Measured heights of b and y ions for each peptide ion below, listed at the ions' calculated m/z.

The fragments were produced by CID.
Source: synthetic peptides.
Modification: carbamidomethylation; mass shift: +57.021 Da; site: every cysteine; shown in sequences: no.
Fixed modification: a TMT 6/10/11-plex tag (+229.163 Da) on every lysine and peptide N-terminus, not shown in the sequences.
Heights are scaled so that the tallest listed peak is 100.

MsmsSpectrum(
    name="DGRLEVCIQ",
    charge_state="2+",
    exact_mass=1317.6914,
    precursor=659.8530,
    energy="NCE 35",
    ions={
    260.16: (7, "y2"),
    336.21: (3, "b4++"),
    345.20: (34, "b1"),
    400.73: (37, "b5++"),
    402.22: (3, "b2"),
    420.19: (5, "y3"),
    450.26: (14, "b6++"),
    459.25: (3, "y7++"),
    519.26: (2, "y4"),
    530.28: (100, "b7++"),
    558.32: (7, "b3"),
    586.82: (92, "b8++"),
    671.40: (3, "b4"),
    761.39: (2, "y6"),
    800.45: (16, "b5"),
    899.51: (13, "b6"),
    917.49: (2, "y7"),
    974.51: (52, "y8"),
    1059.55: (9, "b7"),
    1172.63: (16, "b8")
}
)

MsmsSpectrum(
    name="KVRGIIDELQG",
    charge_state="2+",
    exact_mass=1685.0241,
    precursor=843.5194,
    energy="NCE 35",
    ions={
    506.86: (3, "b5++"),
    550.31: (1, "y10++"),
    563.40: (4, "b6++"),
    587.43: (4, "b1"),
    620.91: (100, "b7++"),
    685.43: (17, "b8++"),
    686.50: (12, "b2"),
    741.97: (12, "b9++"),
    806.00: (59, "b10++"),
    1000.54: (2, "y9"),
    1012.70: (1, "b5"),
    1099.61: (3, "y10"),
    1125.79: (1, "b6"),
    1240.81: (2, "b7"),
    1369.86: (2, "b8"),
    1482.94: (2, "b9")
}
)

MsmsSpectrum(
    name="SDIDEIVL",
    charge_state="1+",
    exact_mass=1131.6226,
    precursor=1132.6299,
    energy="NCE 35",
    ions={
    432.23: (11, "b2"),
    545.31: (5, "b3"),
    660.34: (45, "b4"),
    789.38: (57, "b5"),
    902.47: (91, "b6"),
    1001.54: (100, "b7")
}
)

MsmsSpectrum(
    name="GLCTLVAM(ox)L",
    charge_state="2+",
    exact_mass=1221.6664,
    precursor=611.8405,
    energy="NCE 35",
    ions={
    279.14: (19, "y2"),
    350.17: (44, "y3"),
    400.28: (2, "b2"),
    449.24: (18, "y4"),
    560.31: (4, "b3"),
    562.33: (4, "y5"),
    661.35: (4, "b4"),
    663.37: (2, "y6"),
    774.44: (26, "b5"),
    873.51: (100, "b6"),
    944.54: (44, "b7"),
    1091.58: (2, "b8")
}
)

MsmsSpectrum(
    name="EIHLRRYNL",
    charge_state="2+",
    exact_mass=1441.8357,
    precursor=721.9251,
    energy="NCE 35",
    ions={
    359.21: (25, "b1"),
    472.30: (12, "b2"),
    486.28: (19, "y7++"),
    517.82: (19, "b6++"),
    542.82: (100, "y8++"),
    565.31: (19, "y4"),
    599.36: (25, "b7++"),
    609.36: (31, "b3"),
    656.38: (56, "b8++"),
    878.54: (12, "b5"),
    971.55: (6, "y7"),
    1084.64: (12, "y8")
}
)